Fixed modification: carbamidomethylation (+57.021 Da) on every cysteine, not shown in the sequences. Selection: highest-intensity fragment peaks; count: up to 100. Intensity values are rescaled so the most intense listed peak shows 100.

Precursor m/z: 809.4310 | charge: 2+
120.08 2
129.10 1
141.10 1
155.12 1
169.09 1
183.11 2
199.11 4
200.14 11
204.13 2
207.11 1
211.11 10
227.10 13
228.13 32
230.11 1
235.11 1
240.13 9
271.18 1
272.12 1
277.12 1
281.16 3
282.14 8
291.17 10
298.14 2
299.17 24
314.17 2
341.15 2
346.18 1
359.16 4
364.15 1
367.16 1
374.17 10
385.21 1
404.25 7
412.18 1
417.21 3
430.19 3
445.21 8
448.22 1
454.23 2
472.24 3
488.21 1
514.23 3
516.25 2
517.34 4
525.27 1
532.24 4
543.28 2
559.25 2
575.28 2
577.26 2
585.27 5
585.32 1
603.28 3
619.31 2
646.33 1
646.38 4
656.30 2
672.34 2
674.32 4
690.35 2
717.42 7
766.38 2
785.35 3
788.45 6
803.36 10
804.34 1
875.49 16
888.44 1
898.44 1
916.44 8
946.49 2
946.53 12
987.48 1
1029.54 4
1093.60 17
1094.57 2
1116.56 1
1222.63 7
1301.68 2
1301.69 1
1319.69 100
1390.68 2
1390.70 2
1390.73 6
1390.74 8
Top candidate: NLAPEFASAAEIISGK
Probability: 99%
Chemical formula: C72H116N18O24
Calculated monoisotopic mass: 1616.8410 Da
Precursor error: +4.0 ppm
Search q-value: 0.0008
Species: Schistosoma haematobium
Residues whose order the peaks leave open: N1-L2, G15-K16
Identified fragments:
204.13  y2
291.17  y3
404.25  y4
517.34  y5
646.38  y6
717.42  y7
788.45  y8
875.49  y9
946.53  y10
1093.60  y11
1222.63  y12
1319.69  y13
1390.73  y14
228.13  b2
299.17  b3
525.27  b5
672.34  b6
129.10  y1-H2O
1301.68  y13-H2O
211.11  b2-NH3
281.16  b3-H2O
282.14  b3-NH3
200.14  a2
271.18  a3
199.11  int(PE-CO)
227.10  int(PE)
230.11  int(ASA)
272.12  int(AAE)
277.12  int(EF)
298.14  int(APE)
314.17  int(AEI)
359.16  int(SAAE)
374.17  int(PEF)
385.21  int(AAEI)
445.21  int(APEF)
532.24  int(PEFAS)
603.28  int(PEFASA)
120.08  Imm-F

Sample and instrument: Sample organism: Schistosoma haematobium. Conditions of this sample: strain: Egyptian strain. Protease: trypsin. The spectra were recorded on TripleTOF 5600.